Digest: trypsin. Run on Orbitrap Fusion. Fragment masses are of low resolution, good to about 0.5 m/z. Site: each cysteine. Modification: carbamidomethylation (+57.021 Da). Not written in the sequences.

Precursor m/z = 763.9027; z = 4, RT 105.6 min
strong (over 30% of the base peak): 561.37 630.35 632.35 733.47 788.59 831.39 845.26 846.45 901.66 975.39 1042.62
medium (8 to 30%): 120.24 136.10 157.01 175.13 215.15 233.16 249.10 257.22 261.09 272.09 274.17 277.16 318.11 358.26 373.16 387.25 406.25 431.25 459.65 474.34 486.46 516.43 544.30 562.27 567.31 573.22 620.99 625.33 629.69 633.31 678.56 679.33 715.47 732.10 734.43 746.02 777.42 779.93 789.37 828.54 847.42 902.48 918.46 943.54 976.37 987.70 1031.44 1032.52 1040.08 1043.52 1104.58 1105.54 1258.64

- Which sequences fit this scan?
  * LPGNDHHFLINPYGLLFEEITASSLVR (99%)

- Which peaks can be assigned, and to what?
  136.10 [immonium Y], 175.13 [y1], 274.17 [y2], 387.25 [y3], 459.65 [b8 2+], 474.34 [y4], 516.43 [b9 2+], 544.30 [y5-NH3], 561.37 [y5], 562.27 [y5 isotope], 632.35 [y6], 633.31 [y6 isotope], 678.56 [b12 2+], 733.47 [y7], 734.43 [y7 isotope], 788.59 [b14 2+], 828.54 [y8-H2O], 831.39 [b22 3+], 845.26 [b15 2+], 901.66 [b16 2+], 918.46 [b8], 975.39 [b17 2+ or y9], 1031.44 [b9], 1032.52 [b9 isotope], 1104.58 [y10], 1105.54 [y10 isotope], 1258.64 [b11]

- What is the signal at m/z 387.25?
  m/z 387.25 is identified as y3, representing the last 3 residues (LVR), charge 1+.

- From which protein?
  Class II aldolase/adducin (MSMEI_6680, I7GG84), residues 43 to 69.